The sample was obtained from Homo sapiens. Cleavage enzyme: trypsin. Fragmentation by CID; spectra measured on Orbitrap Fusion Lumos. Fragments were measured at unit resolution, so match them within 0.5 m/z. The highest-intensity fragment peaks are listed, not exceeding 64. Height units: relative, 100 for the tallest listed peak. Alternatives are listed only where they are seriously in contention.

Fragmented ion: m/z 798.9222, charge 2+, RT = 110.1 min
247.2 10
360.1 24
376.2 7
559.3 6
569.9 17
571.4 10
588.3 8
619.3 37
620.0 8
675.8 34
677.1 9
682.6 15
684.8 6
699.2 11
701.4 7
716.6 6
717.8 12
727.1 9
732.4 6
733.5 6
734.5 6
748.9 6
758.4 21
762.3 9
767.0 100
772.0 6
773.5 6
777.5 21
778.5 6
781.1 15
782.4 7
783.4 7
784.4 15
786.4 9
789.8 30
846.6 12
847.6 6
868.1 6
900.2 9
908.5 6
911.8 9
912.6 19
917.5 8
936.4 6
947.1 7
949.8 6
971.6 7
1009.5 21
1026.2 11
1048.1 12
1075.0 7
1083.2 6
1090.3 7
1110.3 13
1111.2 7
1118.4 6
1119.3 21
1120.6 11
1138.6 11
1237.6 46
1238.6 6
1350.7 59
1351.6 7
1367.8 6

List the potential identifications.
(tmt)-ENDPVHGADGK(tmt) [95%]

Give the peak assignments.
y4 at 619.3 | p-H2O 2+ at 789.8 | y8 at 1009.5 | y7 at 912.6 | b5 at 784.4 | b3-NH3 at 571.4 | y10 2+ at 620.0 | b3 at 588.3 | y1 at 376.2

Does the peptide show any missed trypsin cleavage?
None were missed.

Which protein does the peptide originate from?
Serine protease inhibitor Kazal-type 5 (SPINK5, Q9NQ38), residues 933 to 943.